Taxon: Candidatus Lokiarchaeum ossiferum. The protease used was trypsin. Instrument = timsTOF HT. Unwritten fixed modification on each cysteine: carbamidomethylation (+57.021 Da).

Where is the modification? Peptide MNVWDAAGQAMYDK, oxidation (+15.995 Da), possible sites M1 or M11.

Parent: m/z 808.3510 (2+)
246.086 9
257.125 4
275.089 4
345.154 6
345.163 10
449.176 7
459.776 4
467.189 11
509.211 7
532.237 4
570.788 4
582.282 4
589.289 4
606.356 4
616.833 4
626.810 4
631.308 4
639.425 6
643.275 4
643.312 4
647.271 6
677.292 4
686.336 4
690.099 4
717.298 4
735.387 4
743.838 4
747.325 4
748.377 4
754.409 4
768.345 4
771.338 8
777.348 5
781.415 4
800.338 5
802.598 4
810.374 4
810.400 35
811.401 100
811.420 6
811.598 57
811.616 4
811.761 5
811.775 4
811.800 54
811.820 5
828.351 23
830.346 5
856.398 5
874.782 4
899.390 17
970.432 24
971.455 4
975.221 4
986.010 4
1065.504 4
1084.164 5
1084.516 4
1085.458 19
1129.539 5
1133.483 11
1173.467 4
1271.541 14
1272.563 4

Localization to M11 is in line with y7 at 828.351, y9 at 970.432 and y10 at 1085.458; localization to M1 is not. The site of modification is M11; the peptide is MNVWDAAGQAM(+15.99)YDK.

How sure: very strong, 99%
Peak annotations: 643.275 = y5, 771.338 = y6, 828.351 = y7, 899.390 = y8, 970.432 = y9, 1085.458 = y10, 1271.541 = y11, 345.163 = b3, 717.298 = b6, 677.292 = y12-NH3++, 1173.467 = b11-H2O, 257.125 = internal AGQ